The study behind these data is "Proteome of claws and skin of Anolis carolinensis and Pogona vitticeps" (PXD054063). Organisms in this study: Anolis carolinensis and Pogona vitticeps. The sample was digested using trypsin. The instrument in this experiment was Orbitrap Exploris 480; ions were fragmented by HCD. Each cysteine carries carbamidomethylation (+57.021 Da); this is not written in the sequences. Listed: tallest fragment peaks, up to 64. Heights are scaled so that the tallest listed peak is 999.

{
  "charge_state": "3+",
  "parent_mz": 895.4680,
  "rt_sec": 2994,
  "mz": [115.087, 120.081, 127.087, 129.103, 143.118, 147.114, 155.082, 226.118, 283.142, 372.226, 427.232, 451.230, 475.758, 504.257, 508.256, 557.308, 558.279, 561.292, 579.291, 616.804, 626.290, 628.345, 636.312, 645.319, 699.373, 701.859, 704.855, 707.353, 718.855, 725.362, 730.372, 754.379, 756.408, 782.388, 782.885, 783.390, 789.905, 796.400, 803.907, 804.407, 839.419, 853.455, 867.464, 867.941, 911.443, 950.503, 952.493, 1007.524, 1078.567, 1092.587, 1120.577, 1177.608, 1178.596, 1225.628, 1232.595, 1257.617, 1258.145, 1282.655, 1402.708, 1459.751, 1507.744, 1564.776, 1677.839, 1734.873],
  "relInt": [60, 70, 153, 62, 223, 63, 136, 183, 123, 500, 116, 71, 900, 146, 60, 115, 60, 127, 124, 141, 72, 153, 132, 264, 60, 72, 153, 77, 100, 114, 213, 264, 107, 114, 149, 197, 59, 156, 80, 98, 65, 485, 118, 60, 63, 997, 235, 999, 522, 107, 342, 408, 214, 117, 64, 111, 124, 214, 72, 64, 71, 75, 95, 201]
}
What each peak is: 120.081 immonium F | 127.087 int PG-CO | 129.103 y1-H2O | 143.118 a2 | 147.114 y1 | 155.082 int PG | 226.118 int PQ | 283.142 int GPQ | 372.226 y4 | 427.232 y10++ | 451.230 int PAGPQ | 475.758 y11++ | 508.256 int PAGPQG | 557.308 y6 | 626.290 int PGERGE | 628.345 y7 | 699.373 y8 | 701.859 b15++ | 730.372 b16++ | 754.379 y17++ | 756.408 y9 | 782.885 y18++ | 783.390 y18++ isotope | 796.400 b8 | 803.907 b17++ | 804.407 b17++ isotope | 839.419 b18++ | 853.455 y10 | 867.941 b19++ | 950.503 y11 | 952.493 b10 | 1007.524 y12 | 1078.567 y13 | 1092.587 a12 | 1120.577 b12 | 1177.608 b13 | 1225.628 y14 | 1257.617 y28++ | 1282.655 y15 | 1402.708 b15 | 1459.751 b16 | 1507.744 y17 | 1564.776 y18 | 1677.839 b18 | 1734.873 b19
Peptide call: GIPGERGEVGPAGPQGFAGPPGAAGQPGAK
Estimated confidence: 90%
Also possible: none
Chemical formula: C117H182N36O37 | Mass error: +13.2 ppm | Matched intensity: 81% | Bond coverage: 17 of 29 | From protein: Collagen alpha-2(I) chain (COL1A2, A0ABM5GML4) | Location: 690-719 | Organism: Pogona vitticeps